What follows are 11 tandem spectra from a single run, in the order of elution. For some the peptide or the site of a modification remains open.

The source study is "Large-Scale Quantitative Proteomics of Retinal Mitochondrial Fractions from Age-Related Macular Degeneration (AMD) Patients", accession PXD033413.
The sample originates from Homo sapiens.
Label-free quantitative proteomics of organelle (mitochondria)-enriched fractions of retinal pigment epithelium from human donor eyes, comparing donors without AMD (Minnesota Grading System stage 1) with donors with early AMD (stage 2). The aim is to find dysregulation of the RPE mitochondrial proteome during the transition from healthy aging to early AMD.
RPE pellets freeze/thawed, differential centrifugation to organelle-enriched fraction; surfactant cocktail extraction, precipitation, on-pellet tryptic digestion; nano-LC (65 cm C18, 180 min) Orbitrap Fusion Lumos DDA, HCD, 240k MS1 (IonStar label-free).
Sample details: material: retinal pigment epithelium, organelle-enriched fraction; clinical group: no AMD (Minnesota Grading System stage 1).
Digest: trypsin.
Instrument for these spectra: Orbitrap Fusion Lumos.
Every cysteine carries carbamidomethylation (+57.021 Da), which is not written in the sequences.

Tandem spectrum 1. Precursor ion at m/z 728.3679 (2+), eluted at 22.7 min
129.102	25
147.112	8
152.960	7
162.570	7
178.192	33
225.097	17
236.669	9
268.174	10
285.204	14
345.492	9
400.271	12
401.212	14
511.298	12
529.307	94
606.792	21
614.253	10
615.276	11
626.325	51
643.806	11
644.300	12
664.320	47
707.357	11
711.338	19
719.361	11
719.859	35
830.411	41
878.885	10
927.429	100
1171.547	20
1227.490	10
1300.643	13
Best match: RKPEDWDERPK [99%]
PTMs: none | Elemental formula: C63H98N20O20 | Error: -3.7 ppm | Stretches of unproven order: R1-K2, P3-E4, W6-D7
Matched peaks: 147.112: y1, 400.271: y3, 529.307: y4, 830.411: y6, 1171.547: y9, 285.204: b2, 511.298: b4, 626.325: b5, 927.429: b7, 606.792: b9++, 129.102: y1-H2O, 268.174: b2-NH3, 719.361: prec-H2O++, 719.859: prec-NH3++

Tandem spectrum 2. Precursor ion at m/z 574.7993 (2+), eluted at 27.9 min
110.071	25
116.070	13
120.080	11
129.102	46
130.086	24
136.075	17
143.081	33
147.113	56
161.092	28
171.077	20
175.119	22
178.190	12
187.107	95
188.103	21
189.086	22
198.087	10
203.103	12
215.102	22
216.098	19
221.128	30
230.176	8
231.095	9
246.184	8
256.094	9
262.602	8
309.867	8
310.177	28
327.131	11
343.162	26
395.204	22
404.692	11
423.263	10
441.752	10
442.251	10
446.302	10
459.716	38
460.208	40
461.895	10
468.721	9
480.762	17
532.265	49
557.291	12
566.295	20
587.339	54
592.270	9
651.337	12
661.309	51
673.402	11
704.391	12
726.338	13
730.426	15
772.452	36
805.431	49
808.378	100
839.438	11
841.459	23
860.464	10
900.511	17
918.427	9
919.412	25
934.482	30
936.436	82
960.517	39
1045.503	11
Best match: STTT(fo)GHLIYK [60%] / STT(fo)TGHLIYK [30%]
Matched peaks, assuming the first: 147.113: y1, 310.177: y2, 423.263: y3, 673.402: y5, 730.426: y6, 960.517: y8, 480.762: y8++, 189.086: b2, 726.338: b7, 839.438: b8, 129.102: y1-H2O, 130.086: y1-NH3, 841.459: y7-H2O, 171.077: b2-H2O, 161.092: a2, 566.295: prec-NH3++, 110.071: Imm-H, 136.075: Imm-Y

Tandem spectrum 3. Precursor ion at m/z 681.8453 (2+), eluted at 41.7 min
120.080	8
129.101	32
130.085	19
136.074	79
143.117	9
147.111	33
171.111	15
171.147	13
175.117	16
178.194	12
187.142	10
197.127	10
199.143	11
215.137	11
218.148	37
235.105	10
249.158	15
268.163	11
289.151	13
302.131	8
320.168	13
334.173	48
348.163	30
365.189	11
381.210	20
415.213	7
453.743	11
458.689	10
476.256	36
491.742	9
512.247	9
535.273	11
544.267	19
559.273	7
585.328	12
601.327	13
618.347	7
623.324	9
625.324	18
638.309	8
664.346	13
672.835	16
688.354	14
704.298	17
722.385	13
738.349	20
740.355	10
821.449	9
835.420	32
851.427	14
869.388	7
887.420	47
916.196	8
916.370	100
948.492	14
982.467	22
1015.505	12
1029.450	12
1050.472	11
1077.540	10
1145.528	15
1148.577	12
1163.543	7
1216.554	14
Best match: LD(-h2o)HKFDLMYAK [85%]
PTMs: dehydration on D2 | Elemental formula: C64H95N15O16S | Error: -3.0 ppm | Stretches of unproven order: L1-H3
Matched peaks: 147.111: y1, 218.148: y2, 381.210: y3, 512.247: y4, 625.324: y5, 740.355: y6, 887.420: y7, 1015.505: y8, 348.163: b3, 476.256: b4, 623.324: b5, 738.349: b6, 851.427: b7, 982.467: b8, 491.742: b8++, 1145.528: b9, 1216.554: b10, 129.101: y1-H2O, 130.085: y1-NH3, 320.168: a3, 672.835: prec-H2O++, 120.080: Imm-F, 136.074: Imm-Y

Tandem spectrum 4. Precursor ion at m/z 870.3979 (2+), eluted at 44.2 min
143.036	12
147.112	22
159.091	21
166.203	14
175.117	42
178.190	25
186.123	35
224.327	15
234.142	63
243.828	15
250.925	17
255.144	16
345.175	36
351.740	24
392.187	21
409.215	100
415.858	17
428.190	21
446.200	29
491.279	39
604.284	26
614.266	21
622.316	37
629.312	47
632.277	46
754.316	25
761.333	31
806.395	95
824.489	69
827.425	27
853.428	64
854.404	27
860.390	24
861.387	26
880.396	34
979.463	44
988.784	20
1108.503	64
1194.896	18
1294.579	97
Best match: YD(-h2o)GKWEVEEMKESK [85%]
PTMs: dehydration on D2 | Elemental formula: C77H114N18O26S | Error: -3.4 ppm | Stretches of unproven order: Y1-K4, K11-E12
Matched peaks: 147.112: y1, 234.142: y2, 491.279: y4, 622.316: y5, 880.396: y7, 979.463: y8, 1108.503: y9, 1294.579: y10, 446.200: b4, 632.277: b5, 761.333: b6, 860.390: b7, 345.175: y3-H2O, 428.190: b4-H2O, 614.266: b5-H2O, 604.284: a5, 861.387: prec-H2O++, 186.123: int(GK), 159.091: Imm-W

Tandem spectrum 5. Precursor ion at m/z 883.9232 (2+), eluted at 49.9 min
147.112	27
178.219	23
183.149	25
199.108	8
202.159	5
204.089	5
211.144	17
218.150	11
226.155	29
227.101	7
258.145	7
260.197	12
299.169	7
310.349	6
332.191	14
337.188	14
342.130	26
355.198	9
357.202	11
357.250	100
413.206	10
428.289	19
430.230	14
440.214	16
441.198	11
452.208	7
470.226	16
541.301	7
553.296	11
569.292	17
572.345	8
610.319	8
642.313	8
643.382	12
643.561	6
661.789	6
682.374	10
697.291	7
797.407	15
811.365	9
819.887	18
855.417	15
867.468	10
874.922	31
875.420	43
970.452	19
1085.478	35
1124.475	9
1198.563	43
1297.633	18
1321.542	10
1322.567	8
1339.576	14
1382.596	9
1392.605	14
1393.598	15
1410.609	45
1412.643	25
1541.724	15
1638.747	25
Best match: KPEDVLDDD(-h2o)DAGSAPLK [40%] / KPEDVLDDDD(-h2o)AGSAPLK [40%]
Matched peaks, assuming the first: 147.112: y1, 260.197: y2, 357.250: y3, 428.289: y4, 572.345: y6, 643.382: y7, 855.417: y9, 970.452: y10, 1085.478: y11, 1198.563: y12, 1297.633: y13, 1412.643: y14, 1541.724: y15, 1638.747: y16, 819.887: y16++, 226.155: b2, 355.198: b3, 470.226: b4, 569.292: b5, 682.374: b6, 797.407: b7, 1124.475: b10, 1339.576: b13, 1410.609: b14, 811.365: y16-NH3++, 337.188: b3-H2O, 452.208: b4-H2O, 1321.542: b13-H2O, 1392.605: b14-H2O, 1393.598: b14-NH3, 697.291: b14-NH3++, 541.301: a5, 874.922: prec-H2O++, 875.420: prec-NH3++, 183.149: int(PL-CO), 199.108: int(PE-CO), 211.144: int(PL), 227.101: int(PE), 342.130: int(PED), 441.198: int(PEDV)

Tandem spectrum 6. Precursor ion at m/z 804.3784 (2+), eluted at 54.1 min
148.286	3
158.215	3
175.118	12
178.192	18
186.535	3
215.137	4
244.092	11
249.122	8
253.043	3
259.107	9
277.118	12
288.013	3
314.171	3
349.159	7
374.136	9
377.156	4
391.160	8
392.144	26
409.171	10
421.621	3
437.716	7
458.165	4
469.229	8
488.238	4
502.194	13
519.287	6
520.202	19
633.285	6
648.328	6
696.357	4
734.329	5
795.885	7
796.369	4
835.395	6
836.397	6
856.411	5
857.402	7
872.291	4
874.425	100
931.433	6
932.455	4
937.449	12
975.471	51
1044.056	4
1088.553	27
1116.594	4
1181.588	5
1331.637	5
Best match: (fo)-TFDQLTPEESKER [50%] / T(fo)FDQLTPEESKER [40%]
Matched peaks, assuming the first: 175.118: y1, 519.287: y4, 648.328: y5, 874.425: y7, 437.716: y7++, 975.471: y8, 488.238: y8++, 1088.553: y9, 1331.637: y11, 277.118: b2, 392.144: b3, 520.202: b4, 633.285: b5, 734.329: b6, 856.411: y7-H2O, 857.402: y7-NH3, 259.107: b2-H2O, 374.136: b3-H2O, 502.194: b4-H2O, 249.122: a2, 215.137: int(LT), 244.092: int(DQ), 391.160: int(FDQ)

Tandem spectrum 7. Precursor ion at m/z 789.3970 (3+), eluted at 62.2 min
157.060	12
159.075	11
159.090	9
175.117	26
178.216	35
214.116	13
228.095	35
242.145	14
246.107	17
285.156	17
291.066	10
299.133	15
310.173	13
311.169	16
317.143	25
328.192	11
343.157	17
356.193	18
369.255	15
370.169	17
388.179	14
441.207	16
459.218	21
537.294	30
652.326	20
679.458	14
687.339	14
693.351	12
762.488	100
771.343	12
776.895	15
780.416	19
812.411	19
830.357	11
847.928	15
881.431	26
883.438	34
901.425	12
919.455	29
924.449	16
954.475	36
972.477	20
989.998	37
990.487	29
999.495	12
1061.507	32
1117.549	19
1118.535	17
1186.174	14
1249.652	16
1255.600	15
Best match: SSAAAAAAAAAGQIHHVTQN(deam)GGLYK [98%]
PTMs: deamidation on N20 | Elemental formula: C101H160N32O34 | Error: -3.5 ppm | Stretches of unproven order: S1-A3, G12-Q13, I14-H15, H16-V17, T18-Q19, Y24-K25
Matched peaks: 310.173: y2, 537.294: y5, 652.326: y6, 881.431: y8, 1117.549: y10, 776.895: y14++, 812.411: y15++, 847.928: y16++, 883.438: y17++, 954.475: y19++, 989.998: y20++, 246.107: b3, 317.143: b4, 388.179: b5, 459.218: b6, 999.495: b13, 972.477: b22++, 157.060: b2-H2O, 228.095: b3-H2O, 299.133: b4-H2O, 370.169: b5-H2O, 441.207: b6-H2O, 159.075: int(SA), 214.116: int(AAA), 285.156: int(AAAA), 343.157: int(N(deam)GGL)

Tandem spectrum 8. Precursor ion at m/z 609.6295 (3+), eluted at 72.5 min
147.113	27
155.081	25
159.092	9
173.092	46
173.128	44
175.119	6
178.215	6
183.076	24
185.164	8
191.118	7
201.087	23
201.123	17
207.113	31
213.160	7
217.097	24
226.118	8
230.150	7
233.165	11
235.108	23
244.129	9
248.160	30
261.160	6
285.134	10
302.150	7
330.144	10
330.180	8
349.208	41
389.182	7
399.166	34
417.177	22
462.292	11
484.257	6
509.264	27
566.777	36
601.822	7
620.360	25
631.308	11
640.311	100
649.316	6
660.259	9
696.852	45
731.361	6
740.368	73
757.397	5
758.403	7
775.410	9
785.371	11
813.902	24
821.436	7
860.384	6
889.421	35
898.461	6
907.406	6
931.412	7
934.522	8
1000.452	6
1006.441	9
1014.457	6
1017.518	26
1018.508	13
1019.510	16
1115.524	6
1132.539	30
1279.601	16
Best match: EAFSLFDKD(-h2o)GDGTITTK [45%] / EAFSLFDKDGD(-h2o)GTITTK [40%]
Matched peaks, assuming the first: 147.113: y1, 248.160: y2, 349.208: y3, 462.292: y4, 620.360: y6, 889.421: y9, 1017.518: y10, 509.264: y10++, 1132.539: y11, 566.777: y11++, 640.311: y12++, 696.852: y13++, 740.368: y14++, 813.902: y15++, 201.087: b2, 230.150: y2-H2O, 1115.524: y11-NH3, 631.308: y12-H2O++, 731.361: y14-H2O++, 183.076: b2-H2O, 330.144: b3-H2O, 417.177: b4-H2O, 173.092: a2, 173.128: int(SL-CO), 201.123: int(SL), 207.113: int(FS-CO), 217.097: int(FS-H2O), 226.118: int(KD(-h2o)), 233.165: int(LF-CO), 235.108: int(FS), 244.129: int(DK), 261.160: int(LF)

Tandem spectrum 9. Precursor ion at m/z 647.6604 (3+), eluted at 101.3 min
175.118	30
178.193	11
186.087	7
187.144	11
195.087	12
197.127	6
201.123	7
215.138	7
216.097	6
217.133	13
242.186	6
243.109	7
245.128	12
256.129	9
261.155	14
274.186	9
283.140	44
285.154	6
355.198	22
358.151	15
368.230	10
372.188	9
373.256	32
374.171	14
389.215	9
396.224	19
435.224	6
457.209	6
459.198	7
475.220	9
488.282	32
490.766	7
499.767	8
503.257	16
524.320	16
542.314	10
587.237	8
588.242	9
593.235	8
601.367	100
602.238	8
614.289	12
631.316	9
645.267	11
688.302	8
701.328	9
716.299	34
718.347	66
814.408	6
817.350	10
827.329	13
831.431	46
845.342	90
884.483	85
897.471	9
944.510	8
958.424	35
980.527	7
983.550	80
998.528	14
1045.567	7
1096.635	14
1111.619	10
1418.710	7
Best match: GHYTEGAELVD(-h2o)SVLDVVR [70%] / GHYTEGAELVDS(-h2o)VLDVVR [20%]
Matched peaks, assuming the first: 175.118: y1, 274.186: y2, 373.256: y3, 488.282: y4, 601.367: y5, 884.483: y8, 983.550: y9, 1096.635: y10, 195.087: b2, 358.151: b3, 459.198: b4, 588.242: b5, 645.267: b6, 716.299: b7, 845.342: b8, 958.424: b9, 827.329: b8-H2O, 718.347: b14-H2O++, 688.302: a7, 817.350: a8

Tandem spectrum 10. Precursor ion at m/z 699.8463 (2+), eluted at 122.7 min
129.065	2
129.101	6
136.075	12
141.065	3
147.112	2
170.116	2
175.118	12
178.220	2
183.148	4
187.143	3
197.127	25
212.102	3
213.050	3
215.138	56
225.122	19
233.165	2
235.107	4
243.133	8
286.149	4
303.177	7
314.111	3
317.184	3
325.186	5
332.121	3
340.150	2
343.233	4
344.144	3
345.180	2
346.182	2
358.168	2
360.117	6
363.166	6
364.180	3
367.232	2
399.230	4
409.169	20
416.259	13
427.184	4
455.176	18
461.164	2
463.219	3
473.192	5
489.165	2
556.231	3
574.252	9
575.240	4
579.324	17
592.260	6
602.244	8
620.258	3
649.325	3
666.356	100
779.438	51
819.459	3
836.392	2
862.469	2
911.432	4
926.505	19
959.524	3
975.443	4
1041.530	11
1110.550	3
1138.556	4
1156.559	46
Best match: ELS(fo)DFISYLQR [90%]
PTMs: formylation on S3 | Elemental formula: C63H95N15O21 | Error: -3.3 ppm | Stretches of unproven order: E1-L2
Matched peaks: 175.118: y1, 303.177: y2, 416.259: y3, 579.324: y4, 666.356: y5, 779.438: y6, 926.505: y7, 1041.530: y8, 1156.559: y9, 243.133: b2, 473.192: b4, 620.258: b5, 286.149: y2-NH3, 399.230: y3-NH3, 649.325: y5-NH3, 1138.556: y9-H2O, 225.122: b2-H2O, 340.150: b3-H2O, 455.176: b4-H2O, 602.244: b5-H2O, 215.138: a2, 592.260: a5, 344.144: int(LS(fo)D), 463.219: int(DFIS), 136.075: Imm-Y

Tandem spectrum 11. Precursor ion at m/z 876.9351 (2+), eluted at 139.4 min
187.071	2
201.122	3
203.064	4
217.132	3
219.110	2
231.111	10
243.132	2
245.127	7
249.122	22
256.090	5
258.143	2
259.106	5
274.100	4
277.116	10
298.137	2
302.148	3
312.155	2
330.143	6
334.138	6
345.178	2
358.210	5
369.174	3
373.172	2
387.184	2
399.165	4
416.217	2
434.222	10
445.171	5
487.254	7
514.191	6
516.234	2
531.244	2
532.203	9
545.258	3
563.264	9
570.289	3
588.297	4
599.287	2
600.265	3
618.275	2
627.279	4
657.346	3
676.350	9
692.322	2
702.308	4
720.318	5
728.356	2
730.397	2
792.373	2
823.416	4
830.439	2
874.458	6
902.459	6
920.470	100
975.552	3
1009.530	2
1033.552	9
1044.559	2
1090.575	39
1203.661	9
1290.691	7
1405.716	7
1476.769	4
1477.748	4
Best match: EFADSLGIPFLETS(fo)AK [65%] / EFADSLGIPFLET(fo)SAK [25%]
Matched peaks, assuming the first: 434.222: y4, 563.264: y5, 676.350: y6, 823.416: y7, 920.470: y8, 1033.552: y9, 1090.575: y10, 1203.661: y11, 1290.691: y12, 1405.716: y13, 277.116: b2, 720.318: b7, 201.122: y2-NH3, 416.217: y4-H2O, 545.258: y5-H2O, 902.459: y8-H2O, 259.106: b2-H2O, 330.143: b3-H2O, 445.171: b4-H2O, 532.203: b5-H2O, 702.308: b7-H2O, 249.122: a2, 692.322: a7, 187.071: int(AD), 203.064: int(DS), 217.132: int(PF-CO), 219.110: int(FA), 243.132: int(LE), 245.127: int(PF), 256.090: int(ADS-H2O), 258.143: int(SLG), 274.100: int(ADS), 334.138: int(FAD), 358.210: int(IPF), 373.172: int(DSLG), 387.184: int(ADSL), 487.254: int(PFLE), 588.297: int(PFLET)